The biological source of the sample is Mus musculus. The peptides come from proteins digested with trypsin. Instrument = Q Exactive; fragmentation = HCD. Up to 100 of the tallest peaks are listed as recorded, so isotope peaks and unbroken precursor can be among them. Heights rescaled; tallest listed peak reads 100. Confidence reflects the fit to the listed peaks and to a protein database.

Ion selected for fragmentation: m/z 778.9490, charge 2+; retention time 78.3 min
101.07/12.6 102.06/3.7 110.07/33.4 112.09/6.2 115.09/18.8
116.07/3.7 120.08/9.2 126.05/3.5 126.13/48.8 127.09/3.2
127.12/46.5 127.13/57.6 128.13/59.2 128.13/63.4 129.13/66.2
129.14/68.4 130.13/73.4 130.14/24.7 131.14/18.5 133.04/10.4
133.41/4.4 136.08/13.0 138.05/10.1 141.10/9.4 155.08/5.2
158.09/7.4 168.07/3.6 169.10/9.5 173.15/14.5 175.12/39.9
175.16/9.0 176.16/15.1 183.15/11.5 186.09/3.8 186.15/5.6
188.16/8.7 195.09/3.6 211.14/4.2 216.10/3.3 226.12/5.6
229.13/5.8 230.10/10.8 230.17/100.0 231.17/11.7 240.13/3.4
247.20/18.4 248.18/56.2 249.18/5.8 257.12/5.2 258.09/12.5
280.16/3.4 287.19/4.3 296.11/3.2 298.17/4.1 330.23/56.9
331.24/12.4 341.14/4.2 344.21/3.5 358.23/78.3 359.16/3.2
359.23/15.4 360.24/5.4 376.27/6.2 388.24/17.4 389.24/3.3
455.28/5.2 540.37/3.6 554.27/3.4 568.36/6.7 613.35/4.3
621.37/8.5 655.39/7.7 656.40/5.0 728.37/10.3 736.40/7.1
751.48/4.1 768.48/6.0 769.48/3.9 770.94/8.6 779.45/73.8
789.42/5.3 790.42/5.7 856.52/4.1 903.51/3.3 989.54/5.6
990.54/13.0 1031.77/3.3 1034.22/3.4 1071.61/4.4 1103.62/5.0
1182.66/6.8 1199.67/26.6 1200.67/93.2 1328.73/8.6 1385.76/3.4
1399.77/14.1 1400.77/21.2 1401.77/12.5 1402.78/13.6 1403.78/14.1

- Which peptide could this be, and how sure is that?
  (+229.16)-QPISISSQQLAR (0.99)

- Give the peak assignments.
  imm Q 101.07; imm R-NH3 112.09; tag reporter 126.13; tag reporter 127.12; tag reporter 127.13; tag reporter 128.13; tag reporter 128.13; tag reporter 129.13; tag reporter 129.14; tag reporter 130.13; tag reporter 130.14; tag reporter 131.14; y1-NH3 158.09; y1 175.12; y2-NH3 229.13; intact tag 230.17; intact tag isotope 231.17; internal PIS-H2O 280.16; internal PIS 298.17; a1 330.23; a1 isotope 331.24; b1 358.23; b1 isotope 359.23; b2 455.28; a3 540.37; b3 568.36; b4 655.39; b4 isotope 656.40; b5 768.48; b5 isotope 769.48; y7 789.42; y9 989.54; y11 1199.67

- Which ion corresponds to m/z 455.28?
  At m/z 455.28 the ion is b2, which denotes the first 2 residues (QP), charge 1+.

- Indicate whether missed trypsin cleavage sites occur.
  No, none.